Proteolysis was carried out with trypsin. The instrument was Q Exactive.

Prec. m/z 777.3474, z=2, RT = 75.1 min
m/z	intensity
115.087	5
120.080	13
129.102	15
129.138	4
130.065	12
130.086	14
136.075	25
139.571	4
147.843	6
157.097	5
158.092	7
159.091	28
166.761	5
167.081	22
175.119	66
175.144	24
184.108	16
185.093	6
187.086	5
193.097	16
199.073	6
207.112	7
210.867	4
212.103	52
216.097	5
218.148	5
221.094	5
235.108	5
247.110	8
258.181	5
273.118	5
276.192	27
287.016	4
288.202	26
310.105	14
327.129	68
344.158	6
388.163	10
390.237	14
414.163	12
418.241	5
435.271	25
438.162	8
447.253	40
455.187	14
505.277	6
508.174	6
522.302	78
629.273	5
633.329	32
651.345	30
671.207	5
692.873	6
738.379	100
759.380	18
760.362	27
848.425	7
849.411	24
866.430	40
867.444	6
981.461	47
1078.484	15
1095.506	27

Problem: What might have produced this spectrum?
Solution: (pyro)-QYSPNDQSESFLR
ID confidence: very high, 99%
Close rivals: none

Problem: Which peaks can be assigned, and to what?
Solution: 120.080 imm F, 136.075 imm Y, 157.097 internal-SP-CO, 158.092 y1-NH3, 167.081 internal-SP-H2O, 175.119 y1, 184.108 internal-PN-CO, 185.093 internal-SP, 207.112 internal-SF-CO, 212.103 internal-PN, 216.097 internal-QS, 235.108 internal-SF, 247.110 a2, 288.202 y2, 327.129 internal-PND, 414.163 internal-SPND, 418.241 y3-NH3, 435.271 y3, 455.187 internal-PNDQ, 505.277 y4-NH3, 522.302 y4, 633.329 y5-H2O, 651.345 y5, 738.379 y6, 848.425 y7-H2O, 849.411 y7-NH3, 866.430 y7, 981.461 y8, 1078.484 y9-NH3, 1095.506 y9